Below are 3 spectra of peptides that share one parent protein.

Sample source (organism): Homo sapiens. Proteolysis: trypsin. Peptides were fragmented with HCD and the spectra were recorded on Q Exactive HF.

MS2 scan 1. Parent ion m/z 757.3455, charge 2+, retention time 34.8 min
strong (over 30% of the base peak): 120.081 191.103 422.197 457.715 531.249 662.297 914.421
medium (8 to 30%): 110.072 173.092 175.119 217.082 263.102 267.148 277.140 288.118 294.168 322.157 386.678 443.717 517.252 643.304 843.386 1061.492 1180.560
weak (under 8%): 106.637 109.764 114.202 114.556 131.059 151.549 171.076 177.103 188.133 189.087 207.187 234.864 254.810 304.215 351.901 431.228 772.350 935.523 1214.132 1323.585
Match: HRHPDEAAFFDTA, probability 0.99
Fragment ions:
191.103  y2
294.168  b2
431.228  b3
643.304  b5
772.350  b6
386.678  b6^2
843.386  b7
422.197  b7^2
914.421  b8
457.715  b8^2
1061.492  b9
531.249  b9^2
1323.585  b11
662.297  b11^2
173.092  y2-H2O
288.118  y3-H2O
277.140  b2-NH3
189.087  internal-DT-CO
217.082  internal-DT
263.102  internal-FD
110.072  imm(H)
120.081  imm(F)

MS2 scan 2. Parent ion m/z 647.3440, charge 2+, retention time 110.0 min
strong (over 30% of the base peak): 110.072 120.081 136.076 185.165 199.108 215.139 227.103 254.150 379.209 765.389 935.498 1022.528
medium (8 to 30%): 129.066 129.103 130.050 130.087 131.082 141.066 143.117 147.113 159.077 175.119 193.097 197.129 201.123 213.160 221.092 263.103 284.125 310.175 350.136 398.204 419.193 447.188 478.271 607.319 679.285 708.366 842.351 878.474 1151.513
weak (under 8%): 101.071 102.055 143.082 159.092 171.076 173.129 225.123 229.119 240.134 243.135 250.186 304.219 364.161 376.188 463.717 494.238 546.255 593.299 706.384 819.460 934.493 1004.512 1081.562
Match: GTLSGIGTLDGFR, probability 0.99
Fragment ions:
175.119  y1
379.209  y3
494.238  y4
607.319  y5
708.366  y6
765.389  y7
878.474  y8
935.498  y9
1022.528  y10
159.077  b2
1004.512  y10-H2O
141.066  b2-H2O
254.150  b3-H2O
398.204  b5-H2O
131.082  a2
120.081  imm(F)

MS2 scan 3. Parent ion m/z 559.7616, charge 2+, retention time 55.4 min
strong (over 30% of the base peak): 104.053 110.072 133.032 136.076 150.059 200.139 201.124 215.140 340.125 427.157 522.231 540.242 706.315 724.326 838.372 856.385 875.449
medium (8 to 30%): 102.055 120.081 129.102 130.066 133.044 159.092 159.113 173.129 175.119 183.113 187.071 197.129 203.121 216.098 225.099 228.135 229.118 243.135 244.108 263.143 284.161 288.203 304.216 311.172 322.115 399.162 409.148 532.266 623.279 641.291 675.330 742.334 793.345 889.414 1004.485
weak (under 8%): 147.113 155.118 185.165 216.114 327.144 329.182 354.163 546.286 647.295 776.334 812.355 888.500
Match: DSHSLTTNIM, probability 0.99
Fragment ions:
150.059  y1
263.143  y2
340.125  b3
427.157  b4
540.242  b5
641.291  b6
742.334  b7
856.385  b8
322.115  b3-H2O
409.148  b4-H2O
522.231  b5-H2O
623.279  b6-H2O
724.326  b7-H2O
838.372  b8-H2O
399.162  a4
173.129  internal-SL-CO
183.113  internal-SL-H2O
197.129  internal-LT-H2O
200.139  internal-NI-CO
201.124  internal-SL
215.140  internal-LT
216.098  internal-TN
225.099  internal-SH
228.135  internal-NI
311.172  internal-TNI-H2O
329.182  internal-TNI
104.053  imm(M)
110.072  imm(H)

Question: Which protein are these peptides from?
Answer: Fibrinogen alpha chain (FGA, P02671).

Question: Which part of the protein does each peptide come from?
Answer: DSHSLTTNIM (101-110), GTLSGIGTLDGFR (498-510), HRHPDEAAFFDTA (511-523).

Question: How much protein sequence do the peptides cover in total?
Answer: Covered: 36 of 866 residues = 4%.